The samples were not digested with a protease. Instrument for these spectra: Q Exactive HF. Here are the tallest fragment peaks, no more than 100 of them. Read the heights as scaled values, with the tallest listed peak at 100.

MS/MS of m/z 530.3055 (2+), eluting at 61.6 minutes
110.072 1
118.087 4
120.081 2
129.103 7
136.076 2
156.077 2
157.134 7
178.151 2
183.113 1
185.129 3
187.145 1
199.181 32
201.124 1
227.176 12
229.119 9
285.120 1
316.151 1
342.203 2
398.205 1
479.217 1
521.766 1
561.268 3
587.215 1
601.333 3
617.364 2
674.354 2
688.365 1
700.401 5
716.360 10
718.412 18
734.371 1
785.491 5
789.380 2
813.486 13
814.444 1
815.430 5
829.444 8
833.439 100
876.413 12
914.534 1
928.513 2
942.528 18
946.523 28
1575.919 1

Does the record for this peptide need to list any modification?
No reportable modification.

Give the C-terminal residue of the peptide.
V = valine.

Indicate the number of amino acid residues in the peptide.
It has 9 residues.

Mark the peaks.
118.087 [y1 +V]; 617.364 [y5]; 718.412 [y6 +T]; 833.439 [y7 +D]; 946.523 [y8 +L]; 227.176 [b2 +LL]; 342.203 [b3 +D]; 700.401 [b6 +TRT]; 813.486 [b7 +L]; 942.528 [b8 +E]; 229.119 [y2-18]; 815.430 [y7-18]; 928.513 [y8-18]; 199.181 [a2]; 785.491 [a7]; 914.534 [a8]

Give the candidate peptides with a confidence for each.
{"LLDTRTLEV": "secure, 99%"}

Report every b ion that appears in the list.
b2, b3, b6, b7 and b8.

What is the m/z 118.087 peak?
You are looking at y1 at m/z 118.087, which corresponds to the last residue (V), charge 1+.